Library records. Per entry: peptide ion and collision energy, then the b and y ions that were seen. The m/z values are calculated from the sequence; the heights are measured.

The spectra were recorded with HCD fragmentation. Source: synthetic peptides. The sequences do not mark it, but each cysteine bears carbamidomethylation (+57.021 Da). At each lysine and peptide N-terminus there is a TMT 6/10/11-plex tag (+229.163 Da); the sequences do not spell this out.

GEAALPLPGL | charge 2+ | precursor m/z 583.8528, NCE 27
286.176 100 y_3
496.313 6 y_5
558.308 6 b_4
671.393 34 b_5
768.445 4 b_6
881.529 71 b_7

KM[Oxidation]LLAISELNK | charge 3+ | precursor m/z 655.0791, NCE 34
245.663 1 y_2²⁺
294.218 5 b_1²⁺
302.205 4 y_3²⁺
367.735 7 b_2²⁺
376.276 42 y_1
424.277 24 b_3²⁺
480.819 58 b_4²⁺
490.319 72 y_2
516.338 100 b_5²⁺
572.880 72 b_6²⁺
603.403 60 y_3
615.387 1 y_9²⁺
616.396 37 b_7²⁺
680.917 45 b_8²⁺
732.445 27 y_4
734.464 2 b_2
737.459 21 b_9²⁺
794.481 6 b_10²⁺
819.477 76 y_5
932.561 20 y_6
960.632 3 b_4
1003.599 17 y_7
1031.669 3 b_5
1116.683 6 y_8
1144.753 2 b_6

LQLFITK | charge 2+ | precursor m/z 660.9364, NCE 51
343.254 100 b_1
376.276 27 y_1
471.313 98 b_2
477.323 24 y_2
584.397 27 b_3
590.407 7 y_3
731.465 8 b_4
737.476 3 y_4

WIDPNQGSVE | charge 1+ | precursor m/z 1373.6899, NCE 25
416.250 8 b_1
519.241 1 y_5
529.334 15 b_2
644.361 100 b_3
730.337 16 y_7
741.413 1 b_4
845.364 4 y_8
855.456 5 b_5
958.448 2 y_9
983.515 9 b_6
1040.536 5 b_7
1127.568 6 b_8
1226.637 11 b_9